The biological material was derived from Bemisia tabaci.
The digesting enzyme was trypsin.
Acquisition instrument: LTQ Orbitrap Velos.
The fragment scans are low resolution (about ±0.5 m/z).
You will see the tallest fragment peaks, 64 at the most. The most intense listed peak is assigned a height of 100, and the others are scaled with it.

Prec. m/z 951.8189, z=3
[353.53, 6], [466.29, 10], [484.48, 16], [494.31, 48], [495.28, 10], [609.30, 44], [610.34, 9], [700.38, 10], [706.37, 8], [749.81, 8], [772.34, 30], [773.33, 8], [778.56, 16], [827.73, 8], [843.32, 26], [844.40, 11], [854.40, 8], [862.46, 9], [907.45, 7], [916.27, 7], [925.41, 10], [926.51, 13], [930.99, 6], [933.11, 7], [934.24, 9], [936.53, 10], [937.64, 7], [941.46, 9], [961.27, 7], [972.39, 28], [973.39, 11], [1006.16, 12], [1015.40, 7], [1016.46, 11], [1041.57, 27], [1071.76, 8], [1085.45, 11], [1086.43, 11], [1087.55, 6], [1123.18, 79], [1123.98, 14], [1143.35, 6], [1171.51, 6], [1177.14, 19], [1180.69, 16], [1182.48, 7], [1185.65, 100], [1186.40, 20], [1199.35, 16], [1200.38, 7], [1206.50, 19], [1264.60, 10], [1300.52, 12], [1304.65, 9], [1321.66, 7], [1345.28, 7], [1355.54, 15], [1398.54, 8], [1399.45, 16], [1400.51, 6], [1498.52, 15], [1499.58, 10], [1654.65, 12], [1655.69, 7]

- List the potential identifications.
  VIISAPSADAPMFVVGVNLEAYDPSYK
Posterior probability: 99%
Could also be: nothing close

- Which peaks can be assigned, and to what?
  466.29 -> b_5-H2O, 484.48 -> b_5, 494.31 -> y_4, 495.28 -> y_4 isotope, 609.30 -> y_5, 610.34 -> y_5 isotope, 700.38 -> b_14 2+, 749.81 -> b_15 2+, 772.34 -> y_6, 773.33 -> y_6 isotope, 778.56 -> b_16 2+, 827.73 -> b_17 2+, 843.32 -> y_7, 844.40 -> y_7 isotope, 854.40 -> b_9, 916.27 -> y_16 2+, 925.41 -> b_10, 941.46 -> b_19 2+, 972.39 -> y_8, 973.39 -> y_8 isotope, 1006.16 -> b_20 2+, 1041.57 -> b_21 2+, 1085.45 -> y_9, 1123.18 -> b_22 2+, 1171.51 -> b_23-H2O 2+, 1180.69 -> b_23 2+, 1182.48 -> y_10-NH3, 1185.65 -> y_22 2+, 1199.35 -> y_10, 1200.38 -> y_10 isotope, 1264.60 -> y_24 2+, 1300.52 -> b_13, 1345.28 -> b_26-H2O 2+, 1355.54 -> y_12, 1654.65 -> b_17, 1655.69 -> b_17 isotope